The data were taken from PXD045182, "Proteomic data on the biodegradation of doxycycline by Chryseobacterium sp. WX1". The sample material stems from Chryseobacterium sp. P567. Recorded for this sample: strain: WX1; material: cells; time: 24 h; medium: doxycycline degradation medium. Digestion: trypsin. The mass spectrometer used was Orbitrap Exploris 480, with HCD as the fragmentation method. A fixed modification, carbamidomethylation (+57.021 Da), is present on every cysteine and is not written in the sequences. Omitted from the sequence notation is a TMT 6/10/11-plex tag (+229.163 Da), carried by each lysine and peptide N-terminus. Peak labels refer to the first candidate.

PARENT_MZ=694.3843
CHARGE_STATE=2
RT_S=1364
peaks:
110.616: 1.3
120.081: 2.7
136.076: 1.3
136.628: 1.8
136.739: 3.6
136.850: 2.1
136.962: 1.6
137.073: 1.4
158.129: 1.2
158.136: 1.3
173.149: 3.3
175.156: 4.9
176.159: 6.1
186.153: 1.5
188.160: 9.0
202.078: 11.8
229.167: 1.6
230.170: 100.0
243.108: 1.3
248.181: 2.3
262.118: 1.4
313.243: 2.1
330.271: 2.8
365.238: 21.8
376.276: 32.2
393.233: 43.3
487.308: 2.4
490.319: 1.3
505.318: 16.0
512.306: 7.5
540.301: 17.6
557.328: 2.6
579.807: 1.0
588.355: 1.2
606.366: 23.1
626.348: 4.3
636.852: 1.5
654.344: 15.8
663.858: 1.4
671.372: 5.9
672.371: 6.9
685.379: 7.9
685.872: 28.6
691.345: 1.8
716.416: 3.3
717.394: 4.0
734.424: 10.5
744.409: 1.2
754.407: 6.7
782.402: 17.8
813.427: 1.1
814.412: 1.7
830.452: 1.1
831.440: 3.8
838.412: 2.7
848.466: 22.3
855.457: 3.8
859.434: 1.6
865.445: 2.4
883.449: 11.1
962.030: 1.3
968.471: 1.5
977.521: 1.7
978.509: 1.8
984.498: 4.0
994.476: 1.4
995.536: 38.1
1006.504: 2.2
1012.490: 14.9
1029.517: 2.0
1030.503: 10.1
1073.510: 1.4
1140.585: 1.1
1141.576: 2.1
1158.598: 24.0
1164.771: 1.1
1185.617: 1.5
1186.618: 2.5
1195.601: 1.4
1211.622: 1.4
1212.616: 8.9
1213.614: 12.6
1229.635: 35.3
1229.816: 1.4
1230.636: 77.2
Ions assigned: y1 (376.276), y2 (505.318), y3 (606.366), y4 (734.424), y5 (848.466), y6 (995.536), b1 (393.233), b2 (540.301), b3 (654.344), b4 (782.402), b5 (883.449), b6 (1012.490), y2-H2O (487.308), y3-H2O (588.355), y4-H2O (716.416), y4-NH3 (717.394), y5-H2O (830.452), y5-NH3 (831.440), y6-H2O (977.521), y6-NH3 (978.509), b5-H2O (865.445), b6-H2O (994.476), a1 (365.238), a2 (512.306), a3 (626.348), a4 (754.407), a5 (855.457), a6 (984.498), p-H2O++ (685.379), p-NH3++ (685.872), int(NQ) (243.108), int(FN) (262.118), imm F (120.081), imm Y (136.076), whole tag (230.170)
Peptide: YFNQTEK - confident
Modifications: only the fixed ones | Elemental formula: C58[13C]8H100N12[15N]2O18 | Calculated mass: 1386.7549 Da | Mass error: -0.6 ppm | Intensity explained: 63%